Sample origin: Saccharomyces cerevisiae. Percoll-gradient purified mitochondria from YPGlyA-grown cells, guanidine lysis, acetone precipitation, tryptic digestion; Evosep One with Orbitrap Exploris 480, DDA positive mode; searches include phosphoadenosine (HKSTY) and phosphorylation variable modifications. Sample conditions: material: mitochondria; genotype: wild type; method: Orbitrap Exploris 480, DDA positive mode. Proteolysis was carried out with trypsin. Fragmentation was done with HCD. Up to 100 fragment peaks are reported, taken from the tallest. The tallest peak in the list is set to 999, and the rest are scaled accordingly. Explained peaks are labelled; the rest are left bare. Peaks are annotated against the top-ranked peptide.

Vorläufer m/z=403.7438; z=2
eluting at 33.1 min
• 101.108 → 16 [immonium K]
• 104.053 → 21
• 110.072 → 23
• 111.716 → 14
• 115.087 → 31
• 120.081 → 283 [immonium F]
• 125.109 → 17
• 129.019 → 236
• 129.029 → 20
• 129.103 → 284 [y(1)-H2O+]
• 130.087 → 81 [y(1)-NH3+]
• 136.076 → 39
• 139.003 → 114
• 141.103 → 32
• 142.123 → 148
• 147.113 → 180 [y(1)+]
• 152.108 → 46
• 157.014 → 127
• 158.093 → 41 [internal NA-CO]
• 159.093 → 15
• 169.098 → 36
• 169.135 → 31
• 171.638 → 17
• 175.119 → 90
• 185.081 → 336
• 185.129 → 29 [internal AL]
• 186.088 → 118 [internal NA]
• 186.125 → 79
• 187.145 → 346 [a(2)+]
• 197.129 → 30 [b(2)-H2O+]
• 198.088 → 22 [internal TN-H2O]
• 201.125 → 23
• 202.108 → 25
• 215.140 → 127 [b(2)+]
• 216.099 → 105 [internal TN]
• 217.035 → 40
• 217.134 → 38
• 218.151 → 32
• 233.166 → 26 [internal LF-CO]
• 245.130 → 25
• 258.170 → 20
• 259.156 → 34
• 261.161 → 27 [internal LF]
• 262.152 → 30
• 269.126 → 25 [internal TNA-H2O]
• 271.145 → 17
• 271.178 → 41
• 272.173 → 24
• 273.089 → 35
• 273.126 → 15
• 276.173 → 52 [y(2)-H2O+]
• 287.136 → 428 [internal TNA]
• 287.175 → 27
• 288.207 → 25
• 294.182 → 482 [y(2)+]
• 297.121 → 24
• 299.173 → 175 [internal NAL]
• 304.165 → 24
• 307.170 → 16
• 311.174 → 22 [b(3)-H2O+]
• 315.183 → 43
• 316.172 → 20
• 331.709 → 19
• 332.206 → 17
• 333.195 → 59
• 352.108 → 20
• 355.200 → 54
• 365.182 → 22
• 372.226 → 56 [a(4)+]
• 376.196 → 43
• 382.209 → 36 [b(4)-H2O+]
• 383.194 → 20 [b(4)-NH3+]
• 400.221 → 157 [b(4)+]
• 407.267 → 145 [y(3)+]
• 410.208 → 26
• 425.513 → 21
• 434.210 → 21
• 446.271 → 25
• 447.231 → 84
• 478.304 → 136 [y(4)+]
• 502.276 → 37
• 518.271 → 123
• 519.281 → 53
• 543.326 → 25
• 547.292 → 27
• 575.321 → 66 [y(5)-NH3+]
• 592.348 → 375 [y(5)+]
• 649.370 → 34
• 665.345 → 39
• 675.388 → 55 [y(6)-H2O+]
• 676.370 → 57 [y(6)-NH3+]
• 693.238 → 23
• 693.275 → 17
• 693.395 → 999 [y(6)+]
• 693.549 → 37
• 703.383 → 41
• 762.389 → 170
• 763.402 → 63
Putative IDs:
  ITNALFK | high
Calculated monoisotopic mass: 805.4698 Da; Intensity explained: 61%; Backbone bonds with an ion: 6 of 6